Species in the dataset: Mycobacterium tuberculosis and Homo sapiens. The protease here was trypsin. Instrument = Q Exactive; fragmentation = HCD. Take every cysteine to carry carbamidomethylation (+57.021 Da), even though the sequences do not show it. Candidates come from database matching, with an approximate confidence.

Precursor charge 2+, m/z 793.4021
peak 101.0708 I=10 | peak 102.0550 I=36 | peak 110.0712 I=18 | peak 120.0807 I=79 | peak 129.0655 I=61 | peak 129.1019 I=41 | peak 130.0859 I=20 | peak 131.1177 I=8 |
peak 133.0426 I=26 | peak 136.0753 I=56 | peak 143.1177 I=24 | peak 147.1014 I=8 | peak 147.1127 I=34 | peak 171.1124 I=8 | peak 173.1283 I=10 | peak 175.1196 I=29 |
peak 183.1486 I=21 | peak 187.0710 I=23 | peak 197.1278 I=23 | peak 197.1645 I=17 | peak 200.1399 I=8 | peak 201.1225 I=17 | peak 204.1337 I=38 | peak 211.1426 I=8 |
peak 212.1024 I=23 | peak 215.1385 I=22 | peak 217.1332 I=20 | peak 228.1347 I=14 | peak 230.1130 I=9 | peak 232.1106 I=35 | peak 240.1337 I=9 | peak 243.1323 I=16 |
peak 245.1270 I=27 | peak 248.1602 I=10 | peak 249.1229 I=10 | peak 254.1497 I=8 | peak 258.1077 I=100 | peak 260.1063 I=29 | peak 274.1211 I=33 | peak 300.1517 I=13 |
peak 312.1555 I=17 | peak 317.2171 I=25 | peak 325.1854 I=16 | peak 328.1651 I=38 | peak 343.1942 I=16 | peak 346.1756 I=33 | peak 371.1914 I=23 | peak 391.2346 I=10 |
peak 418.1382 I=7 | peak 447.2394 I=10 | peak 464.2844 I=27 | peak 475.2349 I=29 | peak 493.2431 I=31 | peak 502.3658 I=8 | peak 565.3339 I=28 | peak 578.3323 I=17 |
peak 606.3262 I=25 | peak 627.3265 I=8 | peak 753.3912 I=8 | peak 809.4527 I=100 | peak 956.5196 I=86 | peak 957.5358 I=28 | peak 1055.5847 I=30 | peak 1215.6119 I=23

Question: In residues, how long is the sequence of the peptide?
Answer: Residue count: 14.

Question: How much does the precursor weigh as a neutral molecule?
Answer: (m/z − 1.00728) × 2 = 1584.790 Da.

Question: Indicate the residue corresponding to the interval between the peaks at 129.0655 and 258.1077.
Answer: The distance between the peaks is 129.0422, which fits the residue mass of glutamate (E), 129.0426.

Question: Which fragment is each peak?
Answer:
101.0708 → a_2
102.0550 → imm E
120.0807 → imm F
129.0655 → b_2
129.1019 → y_1-H2O
130.0859 → y_1-NH3
133.0426 → imm C(cam)
143.1177 → internal-LG-CO
147.1127 → y_1
171.1124 → internal-LG
187.0710 → internal-GE
204.1337 → y_2
215.1385 → internal-EL-CO
217.1332 → internal-FP-CO
230.1130 → a_3
232.1106 → internal-CV-CO
243.1323 → internal-EL
245.1270 → internal-FP
249.1229 → internal-FT
258.1077 → b_3
260.1063 → internal-CV
274.1211 → internal-LC
300.1517 → internal-GEL
317.2171 → y_3
328.1651 → internal-PFT-H2O
343.1942 → a_4
346.1756 → internal-PFT
371.1914 → b_4
464.2844 → y_4
493.2431 → internal-FPFT
565.3339 → y_5
606.3262 → internal-PFTFL
809.4527 → y_7
956.5196 → y_8
1055.5847 → y_9
1215.6119 → y_10

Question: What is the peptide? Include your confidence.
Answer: AGELCVFPFTFLGK, very strong